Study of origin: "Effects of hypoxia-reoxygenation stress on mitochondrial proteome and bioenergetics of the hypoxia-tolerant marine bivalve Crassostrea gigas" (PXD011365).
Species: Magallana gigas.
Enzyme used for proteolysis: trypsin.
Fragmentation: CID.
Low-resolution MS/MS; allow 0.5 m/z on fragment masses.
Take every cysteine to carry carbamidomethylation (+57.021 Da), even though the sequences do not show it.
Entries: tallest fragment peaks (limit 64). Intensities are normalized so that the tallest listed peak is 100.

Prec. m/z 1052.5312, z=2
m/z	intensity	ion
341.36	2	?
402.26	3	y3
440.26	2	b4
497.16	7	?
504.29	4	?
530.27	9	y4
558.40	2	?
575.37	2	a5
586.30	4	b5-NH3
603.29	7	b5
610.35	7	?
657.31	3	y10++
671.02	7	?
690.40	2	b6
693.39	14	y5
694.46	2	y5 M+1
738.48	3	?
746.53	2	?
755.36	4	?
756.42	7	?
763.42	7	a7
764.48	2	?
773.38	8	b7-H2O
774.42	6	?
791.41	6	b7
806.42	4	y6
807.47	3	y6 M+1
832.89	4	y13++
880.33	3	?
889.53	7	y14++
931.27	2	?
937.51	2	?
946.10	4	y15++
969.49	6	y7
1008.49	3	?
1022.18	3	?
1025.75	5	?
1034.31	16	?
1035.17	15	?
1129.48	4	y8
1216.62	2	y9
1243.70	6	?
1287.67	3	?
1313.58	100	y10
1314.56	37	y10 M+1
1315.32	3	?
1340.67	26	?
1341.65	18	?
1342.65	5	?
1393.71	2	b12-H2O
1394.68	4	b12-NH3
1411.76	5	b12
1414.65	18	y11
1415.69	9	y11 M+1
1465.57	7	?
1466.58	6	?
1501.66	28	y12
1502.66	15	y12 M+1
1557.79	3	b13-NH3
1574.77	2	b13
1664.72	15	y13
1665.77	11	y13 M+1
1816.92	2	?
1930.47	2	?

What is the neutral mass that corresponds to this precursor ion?
Neutral mass: 2103.048 Da; formula: (m/z − 1.00728) × 2.

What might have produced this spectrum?
VNLLYSTPSCYLYQLNR
How sure: confident

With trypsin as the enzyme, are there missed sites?
No, none.

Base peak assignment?
m/z 1313.58 is identified as y10, representing the last 10 residues (PSCYLYQLNR), charge 1+.

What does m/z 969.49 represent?
m/z 969.49, ion y7, the last 7 residues (YLYQLNR), charge 1+.